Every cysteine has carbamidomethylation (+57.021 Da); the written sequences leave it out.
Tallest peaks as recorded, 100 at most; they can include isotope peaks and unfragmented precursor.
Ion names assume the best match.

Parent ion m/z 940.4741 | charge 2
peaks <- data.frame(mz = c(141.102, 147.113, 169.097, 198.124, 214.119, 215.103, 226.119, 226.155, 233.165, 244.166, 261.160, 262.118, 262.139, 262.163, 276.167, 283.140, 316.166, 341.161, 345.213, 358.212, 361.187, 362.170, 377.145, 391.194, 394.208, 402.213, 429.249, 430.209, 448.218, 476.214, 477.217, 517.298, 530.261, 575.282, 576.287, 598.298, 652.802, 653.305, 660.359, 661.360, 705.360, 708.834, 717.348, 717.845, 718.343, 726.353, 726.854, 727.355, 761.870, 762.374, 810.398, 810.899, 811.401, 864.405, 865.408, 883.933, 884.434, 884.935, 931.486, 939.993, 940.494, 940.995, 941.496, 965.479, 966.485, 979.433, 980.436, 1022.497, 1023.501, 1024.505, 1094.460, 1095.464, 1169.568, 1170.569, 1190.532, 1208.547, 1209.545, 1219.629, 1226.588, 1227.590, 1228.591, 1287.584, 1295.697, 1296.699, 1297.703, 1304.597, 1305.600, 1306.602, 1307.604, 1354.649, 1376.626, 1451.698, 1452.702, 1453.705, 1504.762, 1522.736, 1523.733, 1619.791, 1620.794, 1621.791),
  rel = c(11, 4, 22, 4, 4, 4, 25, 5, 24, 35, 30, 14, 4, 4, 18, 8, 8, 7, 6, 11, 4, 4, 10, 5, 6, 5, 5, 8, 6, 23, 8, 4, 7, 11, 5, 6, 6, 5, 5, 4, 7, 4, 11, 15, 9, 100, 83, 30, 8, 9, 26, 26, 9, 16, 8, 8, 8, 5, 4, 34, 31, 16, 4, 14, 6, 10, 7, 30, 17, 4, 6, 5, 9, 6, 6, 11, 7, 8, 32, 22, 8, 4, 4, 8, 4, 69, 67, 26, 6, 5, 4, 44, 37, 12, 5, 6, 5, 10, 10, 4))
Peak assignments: 726.35 [y14 2+], 726.85 [y14 2+ M+1], 1451.70 [y14], 1452.70 [y14 M+1], 244.17 [y2], 1226.59 [y12], 261.16 [b2], 727.36 [y14 2+ M+2], 1022.50 [y10], 810.90 [y16 2+ M+1], 810.40 [y16 2+], 226.12 [internal-PQ], 233.17 [a2], 169.10 [internal-PA], 1227.59 [y12 M+1], 1023.50 [y10 M+1], 717.85 [y14-NH3 2+], 965.48 [y9], 262.12 [internal-GFG], 1453.71 [y14 M+2], 141.10 [internal-PA-CO], 717.35 [y14-H2O 2+], 358.21 [b3], 1620.79 [y16 M+1], 1619.79 [y16], 811.40 [y16 2+ M+2], 718.34 [y14-NH3 2+ M+1], 762.37 [y15 2+ M+1], 1169.57 [y11], 430.21 [internal-PQGF], 883.93 [y17 2+], 283.14 [internal-PQG], 316.17 [internal-FPA], 884.43 [y17 2+ M+1], 761.87 [y15 2+], 1228.59 [y12 M+2], 705.36 [y7], 966.49 [y9 M+1], 345.21 [y3], 598.30 [internal-PAPQGF], 1170.57 [y11 M+1], 1522.74 [y15], 394.21 [internal-PAPQ], 1523.73 [y15 M+1], 1354.65 [y13], 429.25 [b4], 226.16 [y2-H2O], 884.94 [y17 2+ M+2], 1621.79 [y16 M+2], 147.11 [y1], 517.30 [y5], 1024.51 [y10 M+2], 198.12 [internal-PQ-CO], 262.16 [b2 M+1]
Best hit: IFPAPQGFGPYGMTATPK (secure)
Mods: none | Monoisotopic mass: 1878.9338 Da | Precursor error: -0.1 ppm | Matched intensity: 63% | Backbone bonds with an ion: 14 of 17 | Measured neutral mass: 1878.934 Da | Stretches of unproven order: P10-Y11, G12-M13, T14-A15

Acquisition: The specimen is from Synechocystis sp. PCC 6803 substr. GT-I. The proteins had been digested by trypsin. Measured on Q Exactive HF (HCD).